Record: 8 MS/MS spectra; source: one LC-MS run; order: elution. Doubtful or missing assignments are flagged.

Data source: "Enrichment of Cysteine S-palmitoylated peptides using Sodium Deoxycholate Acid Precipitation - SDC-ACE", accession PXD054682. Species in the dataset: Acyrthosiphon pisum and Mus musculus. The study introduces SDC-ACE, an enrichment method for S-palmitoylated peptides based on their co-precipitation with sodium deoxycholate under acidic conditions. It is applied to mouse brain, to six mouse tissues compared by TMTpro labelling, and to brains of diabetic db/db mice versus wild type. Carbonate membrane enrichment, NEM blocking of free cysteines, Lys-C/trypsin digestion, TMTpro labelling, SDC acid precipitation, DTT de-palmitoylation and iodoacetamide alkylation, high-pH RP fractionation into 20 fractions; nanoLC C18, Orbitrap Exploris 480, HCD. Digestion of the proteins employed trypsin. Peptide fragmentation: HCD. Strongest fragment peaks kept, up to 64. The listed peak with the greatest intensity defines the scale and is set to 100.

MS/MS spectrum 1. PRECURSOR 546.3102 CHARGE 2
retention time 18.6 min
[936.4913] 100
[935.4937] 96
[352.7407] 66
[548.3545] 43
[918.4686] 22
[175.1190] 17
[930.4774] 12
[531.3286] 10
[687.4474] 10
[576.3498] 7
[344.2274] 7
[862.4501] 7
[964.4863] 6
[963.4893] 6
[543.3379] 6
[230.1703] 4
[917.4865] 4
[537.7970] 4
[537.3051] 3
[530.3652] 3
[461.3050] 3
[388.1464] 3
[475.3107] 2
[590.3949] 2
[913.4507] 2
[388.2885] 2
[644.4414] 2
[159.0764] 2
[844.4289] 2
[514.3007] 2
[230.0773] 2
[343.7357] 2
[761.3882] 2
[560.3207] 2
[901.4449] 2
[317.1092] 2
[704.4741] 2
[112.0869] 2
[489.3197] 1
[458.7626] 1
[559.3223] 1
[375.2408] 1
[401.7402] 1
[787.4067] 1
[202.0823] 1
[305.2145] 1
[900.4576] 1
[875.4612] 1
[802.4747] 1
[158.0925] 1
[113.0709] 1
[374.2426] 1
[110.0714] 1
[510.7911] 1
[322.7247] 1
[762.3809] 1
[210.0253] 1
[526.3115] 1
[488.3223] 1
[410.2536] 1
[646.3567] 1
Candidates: {"ASNDPK[TMTpro]R": "moderate"}
What each peak is: 112.0869 = imm R-NH3, 158.0925 = y1-NH3, 159.0764 = b2, 175.1190 = y1, 305.2145 = intact tag, 388.1464 = b4, 401.7402 = y4-NH3²⁺, 410.2536 = y4²⁺, 458.7626 = y5-NH3²⁺, 510.7911 = y6²⁺, 537.3051 = prec-H2O²⁺, 537.7970 = prec-NH3²⁺, 590.3949 = y2-NH3, 687.4474 = y3-NH3, 704.4741 = y3, 802.4747 = y4-NH3

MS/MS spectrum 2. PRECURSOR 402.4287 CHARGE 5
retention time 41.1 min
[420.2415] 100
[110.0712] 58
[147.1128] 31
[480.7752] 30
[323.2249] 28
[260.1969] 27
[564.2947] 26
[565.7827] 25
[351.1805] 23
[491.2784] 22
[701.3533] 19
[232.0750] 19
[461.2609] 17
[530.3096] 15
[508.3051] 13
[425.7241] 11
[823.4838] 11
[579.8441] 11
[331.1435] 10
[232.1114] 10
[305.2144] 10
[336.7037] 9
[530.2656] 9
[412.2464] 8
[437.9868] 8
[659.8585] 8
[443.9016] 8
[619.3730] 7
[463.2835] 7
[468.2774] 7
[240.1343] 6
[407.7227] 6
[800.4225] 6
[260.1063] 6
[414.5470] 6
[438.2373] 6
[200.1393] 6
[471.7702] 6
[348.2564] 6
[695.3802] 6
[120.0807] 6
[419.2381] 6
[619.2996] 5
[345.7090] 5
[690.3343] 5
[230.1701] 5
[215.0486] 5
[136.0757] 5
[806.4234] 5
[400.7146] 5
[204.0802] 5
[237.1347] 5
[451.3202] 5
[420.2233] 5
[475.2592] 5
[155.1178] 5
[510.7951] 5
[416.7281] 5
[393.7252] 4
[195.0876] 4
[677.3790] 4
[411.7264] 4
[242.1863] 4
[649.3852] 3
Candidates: {"DAK[TMTpro]AC[Carbamidomethyl]VVHGSDLK[TMTpro]": "very strong"}
Mass error: +0.1 ppm
What each peak is: 110.0712 = imm H, 305.2144 = intact tag, 331.1435 = internal AC[Carbamidomethyl]V, 336.7037 = b4-H2O²⁺, 345.7090 = b4²⁺, 412.2464 = y5²⁺, 425.7241 = b5²⁺, 443.9016 = b10³⁺, 451.3202 = y1, 471.7702 = y6-H2O²⁺, 475.2592 = b6²⁺, 480.7752 = y6²⁺, 530.3096 = y7²⁺, 579.8441 = y8²⁺, 619.3730 = b3, 659.8585 = y9²⁺, 695.3802 = y10²⁺, 823.4838 = y5

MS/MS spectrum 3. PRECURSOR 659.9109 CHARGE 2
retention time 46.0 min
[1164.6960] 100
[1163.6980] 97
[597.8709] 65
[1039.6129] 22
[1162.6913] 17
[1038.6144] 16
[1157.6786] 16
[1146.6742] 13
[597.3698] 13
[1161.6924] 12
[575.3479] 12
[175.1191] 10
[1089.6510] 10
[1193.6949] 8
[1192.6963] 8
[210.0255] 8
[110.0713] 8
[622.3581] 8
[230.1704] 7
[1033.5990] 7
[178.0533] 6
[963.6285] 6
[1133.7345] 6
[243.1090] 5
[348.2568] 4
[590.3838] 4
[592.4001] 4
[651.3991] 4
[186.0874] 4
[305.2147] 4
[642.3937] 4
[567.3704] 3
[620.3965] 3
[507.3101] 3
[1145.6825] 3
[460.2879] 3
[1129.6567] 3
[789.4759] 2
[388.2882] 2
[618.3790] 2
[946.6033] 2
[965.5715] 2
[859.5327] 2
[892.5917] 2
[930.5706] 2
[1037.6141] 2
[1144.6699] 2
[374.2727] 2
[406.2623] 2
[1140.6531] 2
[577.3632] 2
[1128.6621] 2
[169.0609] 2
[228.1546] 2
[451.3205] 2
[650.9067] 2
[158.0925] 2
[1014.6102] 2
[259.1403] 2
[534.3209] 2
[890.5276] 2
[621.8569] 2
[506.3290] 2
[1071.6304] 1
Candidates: {"GQGIAK[TMTpro]ALTR": "strong"}
Mass error: +1.5 ppm
What each peak is: 158.0925 = a2, 169.0609 = b2-NH3, 175.1191 = y1, 186.0874 = b2, 243.1090 = b3, 259.1403 = y2-NH3, 305.2147 = intact tag, 460.2879 = y4, 567.3704 = y8²⁺, 650.9067 = prec-H2O²⁺, 651.3991 = prec-NH3²⁺, 859.5327 = b6, 892.5917 = y5, 930.5706 = b7, 946.6033 = y6-NH3, 963.6285 = y6, 1133.7345 = y8

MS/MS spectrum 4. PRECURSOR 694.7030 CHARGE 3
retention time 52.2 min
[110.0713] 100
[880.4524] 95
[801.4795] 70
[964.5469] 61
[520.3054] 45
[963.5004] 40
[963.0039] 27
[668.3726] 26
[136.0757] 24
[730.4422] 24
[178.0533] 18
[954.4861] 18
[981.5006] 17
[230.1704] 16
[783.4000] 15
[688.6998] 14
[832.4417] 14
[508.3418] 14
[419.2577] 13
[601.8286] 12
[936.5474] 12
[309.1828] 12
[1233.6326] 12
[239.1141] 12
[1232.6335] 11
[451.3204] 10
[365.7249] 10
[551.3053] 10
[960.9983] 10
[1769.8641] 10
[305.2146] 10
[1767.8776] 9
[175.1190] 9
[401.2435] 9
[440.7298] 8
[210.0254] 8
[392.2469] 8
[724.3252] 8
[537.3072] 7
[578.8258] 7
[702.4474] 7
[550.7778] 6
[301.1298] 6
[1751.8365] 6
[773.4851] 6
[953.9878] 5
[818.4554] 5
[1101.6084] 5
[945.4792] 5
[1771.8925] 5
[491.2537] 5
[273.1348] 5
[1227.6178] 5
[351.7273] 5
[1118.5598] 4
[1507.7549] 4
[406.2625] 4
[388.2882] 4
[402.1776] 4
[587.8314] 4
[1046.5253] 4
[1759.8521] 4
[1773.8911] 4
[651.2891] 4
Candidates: {"[TMTpro]-SQPLAYHTPDC[Carbamidomethyl]GK[TMTpro]": "very strong"}
Mass error: +0.5 ppm
What each peak is: 110.0713 = imm H, 136.0757 = imm Y, 239.1141 = internal HT, 273.1348 = internal YH-CO, 301.1298 = internal YH, 305.2146 = intact tag, 392.2469 = b1, 402.1776 = internal YHT, 440.7298 = y5²⁺, 451.3204 = y1, 491.2537 = y6²⁺, 508.3418 = y2, 520.3054 = b2, 550.7778 = y7-H2O²⁺, 551.3053 = b7²⁺, 601.8286 = b8²⁺, 668.3726 = y3, 688.6998 = prec-H2O³⁺, 702.4474 = a4, 730.4422 = b4, 773.4851 = a5, 783.4000 = y4, 801.4795 = b5, 880.4524 = y5, 936.5474 = a6, 964.5469 = b6, 981.5006 = y6, 1101.6084 = b7, 1118.5598 = y7

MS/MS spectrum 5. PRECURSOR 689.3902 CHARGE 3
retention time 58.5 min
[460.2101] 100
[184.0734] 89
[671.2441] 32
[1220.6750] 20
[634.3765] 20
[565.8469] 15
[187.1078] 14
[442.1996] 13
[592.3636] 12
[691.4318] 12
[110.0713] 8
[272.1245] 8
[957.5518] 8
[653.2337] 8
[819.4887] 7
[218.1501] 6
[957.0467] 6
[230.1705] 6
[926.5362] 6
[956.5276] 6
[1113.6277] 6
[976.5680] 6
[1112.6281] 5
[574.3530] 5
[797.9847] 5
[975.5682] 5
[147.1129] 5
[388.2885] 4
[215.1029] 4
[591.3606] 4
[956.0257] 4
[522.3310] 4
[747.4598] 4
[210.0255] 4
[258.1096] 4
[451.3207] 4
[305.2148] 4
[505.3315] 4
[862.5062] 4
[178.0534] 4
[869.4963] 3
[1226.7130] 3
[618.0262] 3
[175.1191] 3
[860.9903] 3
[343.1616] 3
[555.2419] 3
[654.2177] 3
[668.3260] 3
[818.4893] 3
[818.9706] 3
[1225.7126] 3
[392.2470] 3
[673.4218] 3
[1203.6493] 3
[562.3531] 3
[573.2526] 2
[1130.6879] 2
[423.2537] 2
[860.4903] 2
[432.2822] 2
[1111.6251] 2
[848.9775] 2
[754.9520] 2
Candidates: {"DVGAETLLHSC[Carbamidomethyl]K[TMTpro]K[TMTpro]": "very strong"}
Mass error: +0.0 ppm
What each peak is: 110.0713 = imm H, 187.1078 = a2, 215.1029 = b2, 272.1245 = b3, 305.2148 = intact tag, 343.1616 = b4, 451.3207 = y1, 522.3310 = y3²⁺, 555.2419 = b6-H2O, 565.8469 = y4²⁺, 573.2526 = b6, 618.0262 = y11³⁺, 634.3765 = y5²⁺, 668.3260 = b7-H2O, 747.4598 = y7²⁺, 797.9847 = y8²⁺, 862.5062 = y9²⁺, 926.5362 = y11²⁺, 1130.6879 = y4

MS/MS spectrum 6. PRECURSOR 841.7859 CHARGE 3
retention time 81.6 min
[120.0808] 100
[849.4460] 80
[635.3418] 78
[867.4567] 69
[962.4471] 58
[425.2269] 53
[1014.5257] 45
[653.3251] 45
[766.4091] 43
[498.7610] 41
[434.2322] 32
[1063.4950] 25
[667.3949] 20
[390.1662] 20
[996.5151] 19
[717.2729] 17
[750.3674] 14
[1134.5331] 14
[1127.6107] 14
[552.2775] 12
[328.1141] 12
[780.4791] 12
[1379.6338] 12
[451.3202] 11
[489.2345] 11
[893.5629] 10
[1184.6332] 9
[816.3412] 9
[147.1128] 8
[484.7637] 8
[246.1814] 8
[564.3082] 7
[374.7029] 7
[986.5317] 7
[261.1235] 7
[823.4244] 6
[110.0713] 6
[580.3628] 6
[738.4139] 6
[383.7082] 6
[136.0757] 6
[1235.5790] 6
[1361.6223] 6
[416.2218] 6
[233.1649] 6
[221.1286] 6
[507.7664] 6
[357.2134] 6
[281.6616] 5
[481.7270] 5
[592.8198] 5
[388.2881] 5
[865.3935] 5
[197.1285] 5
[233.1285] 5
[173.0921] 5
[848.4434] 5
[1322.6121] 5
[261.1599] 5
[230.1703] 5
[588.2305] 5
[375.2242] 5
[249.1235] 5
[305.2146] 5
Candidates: {"GQK[TMTpro]C[Carbamidomethyl]EFQDAYVLLSEK[TMTpro]": "moderate"}
What each peak is: 120.0808 = imm F, 136.0757 = imm Y, 305.2146 = intact tag, 451.3202 = y1, 580.3628 = y2, 667.3949 = y3, 780.4791 = y4, 893.5629 = y5

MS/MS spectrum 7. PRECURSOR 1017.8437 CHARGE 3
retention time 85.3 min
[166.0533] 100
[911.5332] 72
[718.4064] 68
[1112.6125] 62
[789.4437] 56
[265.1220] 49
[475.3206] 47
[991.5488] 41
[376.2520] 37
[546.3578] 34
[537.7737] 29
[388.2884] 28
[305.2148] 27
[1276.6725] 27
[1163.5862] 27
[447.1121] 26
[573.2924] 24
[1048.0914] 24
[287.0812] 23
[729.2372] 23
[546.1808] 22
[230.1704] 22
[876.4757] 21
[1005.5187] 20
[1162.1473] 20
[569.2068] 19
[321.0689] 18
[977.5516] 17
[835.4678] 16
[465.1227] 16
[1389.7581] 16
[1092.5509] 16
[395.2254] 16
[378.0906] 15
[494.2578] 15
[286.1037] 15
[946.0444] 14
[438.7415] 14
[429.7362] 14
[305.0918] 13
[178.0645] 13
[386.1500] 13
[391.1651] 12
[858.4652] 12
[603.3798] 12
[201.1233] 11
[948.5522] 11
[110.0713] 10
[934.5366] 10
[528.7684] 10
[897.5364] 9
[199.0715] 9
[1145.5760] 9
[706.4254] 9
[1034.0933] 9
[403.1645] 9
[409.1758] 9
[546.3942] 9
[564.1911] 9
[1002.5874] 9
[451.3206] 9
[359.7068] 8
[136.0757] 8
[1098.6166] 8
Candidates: {"[TMTpro]-AVAGDASESALLK[TMTpro]C[Carbamidomethyl]IEVC[Carbamidomethyl]C[Carbamidomethyl]GSVM[Oxidation]": "very strong"}
Mass error: +1.7 ppm
What each peak is: 166.0533 = y1, 201.1233 = y2-CH4SO, 265.1220 = y2, 287.0812 = internal C[Carbamidomethyl]GS-H2O, 305.0918 = internal C[Carbamidomethyl]GS, 305.2148 = intact tag, 321.0689 = internal C[Carbamidomethyl]C[Carbamidomethyl], 376.2520 = b1, 378.0906 = internal C[Carbamidomethyl]C[Carbamidomethyl]G, 391.1651 = y4-H2O, 403.1645 = internal C[Carbamidomethyl]IE, 409.1758 = y4, 465.1227 = internal C[Carbamidomethyl]C[Carbamidomethyl]GS, 475.3206 = b2, 546.3578 = b3, 546.3942 = internal LK[TMTpro], 569.2068 = y5, 603.3798 = b4, 706.4254 = internal LK[TMTpro]C[Carbamidomethyl], 718.4064 = b5, 729.2372 = y6, 789.4437 = b6, 835.4678 = internal K[TMTpro]C[Carbamidomethyl]IE, 858.4652 = b7-H2O, 876.4757 = b7, 911.5332 = b13²⁺, 991.5488 = b14²⁺, 1005.5187 = b8, 1048.0914 = b15²⁺, 1092.5509 = b9, 1112.6125 = b16²⁺, 1145.5760 = b10-H2O, 1162.1473 = b17²⁺, 1163.5862 = b10, 1276.6725 = b11, 1389.7581 = b12

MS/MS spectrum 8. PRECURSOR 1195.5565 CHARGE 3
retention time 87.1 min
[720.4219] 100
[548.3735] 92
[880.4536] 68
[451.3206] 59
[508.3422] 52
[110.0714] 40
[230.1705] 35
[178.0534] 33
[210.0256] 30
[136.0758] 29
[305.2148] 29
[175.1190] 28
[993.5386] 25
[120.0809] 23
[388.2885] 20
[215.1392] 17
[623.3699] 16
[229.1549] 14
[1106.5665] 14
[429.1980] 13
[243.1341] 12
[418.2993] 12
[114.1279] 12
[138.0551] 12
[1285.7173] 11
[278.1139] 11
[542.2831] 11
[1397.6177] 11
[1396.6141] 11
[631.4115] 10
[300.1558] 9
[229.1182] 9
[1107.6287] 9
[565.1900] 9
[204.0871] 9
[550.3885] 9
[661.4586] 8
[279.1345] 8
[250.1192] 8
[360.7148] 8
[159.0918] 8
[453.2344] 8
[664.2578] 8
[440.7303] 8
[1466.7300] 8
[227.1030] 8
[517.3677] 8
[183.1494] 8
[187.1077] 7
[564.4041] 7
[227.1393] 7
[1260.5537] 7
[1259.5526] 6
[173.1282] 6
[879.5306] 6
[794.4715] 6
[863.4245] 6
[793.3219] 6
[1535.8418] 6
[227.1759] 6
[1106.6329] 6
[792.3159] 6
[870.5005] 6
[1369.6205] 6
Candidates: {"NYDGDVQSDSVAQGYGSLGMM[Oxidation]TSVLIC[Carbamidomethyl]PDGK[TMTpro]": "weak", "NYDGDVQSDSVAQGYGSLGM[Oxidation]MTSVLIC[Carbamidomethyl]PDGK[TMTpro]": "weak"}
Same sequence; the site is what is uncertain.
What each peak is, taking the likeliest candidate: 136.0758 = imm Y, 250.1192 = a2, 278.1139 = b2, 305.2148 = intact tag, 360.7148 = y4²⁺, 440.7303 = y5²⁺, 451.3206 = y1, 508.3422 = y2, 565.1900 = b5, 623.3699 = y3, 664.2578 = b6, 720.4219 = y4, 792.3159 = b7, 863.4245 = y5-NH3, 880.4536 = y5, 993.5386 = y6